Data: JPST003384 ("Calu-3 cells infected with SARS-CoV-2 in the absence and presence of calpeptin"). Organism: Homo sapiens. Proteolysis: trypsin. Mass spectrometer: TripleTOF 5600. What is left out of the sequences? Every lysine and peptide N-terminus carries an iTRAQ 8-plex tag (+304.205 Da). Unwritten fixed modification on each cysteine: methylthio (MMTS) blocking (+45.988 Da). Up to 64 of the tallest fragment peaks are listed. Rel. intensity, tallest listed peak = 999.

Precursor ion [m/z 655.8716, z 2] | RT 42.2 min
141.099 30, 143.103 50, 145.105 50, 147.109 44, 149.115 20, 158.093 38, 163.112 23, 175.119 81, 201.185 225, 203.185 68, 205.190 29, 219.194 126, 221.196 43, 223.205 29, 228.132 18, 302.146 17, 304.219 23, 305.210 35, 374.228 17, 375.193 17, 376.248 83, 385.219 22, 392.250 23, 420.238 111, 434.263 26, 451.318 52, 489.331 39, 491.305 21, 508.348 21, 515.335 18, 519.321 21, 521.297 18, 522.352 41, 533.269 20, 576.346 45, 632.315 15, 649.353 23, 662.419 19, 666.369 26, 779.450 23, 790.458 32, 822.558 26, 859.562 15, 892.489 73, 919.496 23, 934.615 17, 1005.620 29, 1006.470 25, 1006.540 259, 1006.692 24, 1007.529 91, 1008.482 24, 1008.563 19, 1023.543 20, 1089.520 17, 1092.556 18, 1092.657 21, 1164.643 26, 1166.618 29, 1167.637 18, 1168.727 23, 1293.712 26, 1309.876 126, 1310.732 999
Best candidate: SEQFINLR
Chance of being right: 0.90
Mods: only the fixed ones; Chemical formula: C51[13C]7H95N16[15N]O17; Matched intensity: 18%; Bond coverage: 6 of 7; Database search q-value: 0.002; Species: Homo sapiens
Ions assigned: y1-17 (158.093); y1 (175.119); y3-17 (385.219); b1 (392.250); y4 (515.335); b2 (521.297); b3-17 (632.315); b3 (649.353); y6 (790.458); b5-17 (892.489); y7 (919.496); b6-17 (1006.540); b6 (1023.543)